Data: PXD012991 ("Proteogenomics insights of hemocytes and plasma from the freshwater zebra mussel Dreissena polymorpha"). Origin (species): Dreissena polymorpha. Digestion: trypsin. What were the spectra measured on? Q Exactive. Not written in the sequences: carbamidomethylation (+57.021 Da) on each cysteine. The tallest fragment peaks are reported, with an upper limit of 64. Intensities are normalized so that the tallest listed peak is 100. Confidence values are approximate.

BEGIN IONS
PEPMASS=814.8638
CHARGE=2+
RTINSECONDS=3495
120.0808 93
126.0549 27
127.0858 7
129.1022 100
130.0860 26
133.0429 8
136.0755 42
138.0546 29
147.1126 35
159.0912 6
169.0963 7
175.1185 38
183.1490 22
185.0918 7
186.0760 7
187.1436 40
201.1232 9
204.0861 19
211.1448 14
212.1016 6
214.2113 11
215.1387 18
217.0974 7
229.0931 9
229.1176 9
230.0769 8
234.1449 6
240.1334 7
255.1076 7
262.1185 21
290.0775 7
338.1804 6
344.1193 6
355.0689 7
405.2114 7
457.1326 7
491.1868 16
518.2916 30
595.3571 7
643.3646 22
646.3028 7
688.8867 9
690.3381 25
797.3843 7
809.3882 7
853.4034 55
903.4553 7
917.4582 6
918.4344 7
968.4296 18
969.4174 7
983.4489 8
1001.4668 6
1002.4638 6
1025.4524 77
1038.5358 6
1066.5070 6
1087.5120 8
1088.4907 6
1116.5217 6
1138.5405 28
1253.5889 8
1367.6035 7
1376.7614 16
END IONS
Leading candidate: FNNDLGDYGDITER, 99%
PTMs: none; Chemical formula: C69H101N19O27; Theoretical neutral mass: 1627.7114 Da; Error: +1.0 ppm; Share of listed intensity explained: 50%; Precursor neutral mass: 1627.713 Da; Order not fixed by the main ion series: F1-N2, N3-D4, G9-D10, T12-E13
Fragment matches:
175.1185  y1+
405.2114  y3+
518.2916  y4+
690.3381  y6+
853.4034  y7+
968.4296  y8+
1025.4524  y9+
1138.5405  y10+
1367.6035  y12+
262.1185  b2+
491.1868  b4+
187.1436  int(IT-CO)
201.1232  int(DL-CO)
215.1387  int(IT)
229.0931  int(NN)
229.1176  int(DL)
230.0769  int(ND)
344.1193  int(NND)
120.0808  imm(F)
136.0755  imm(Y)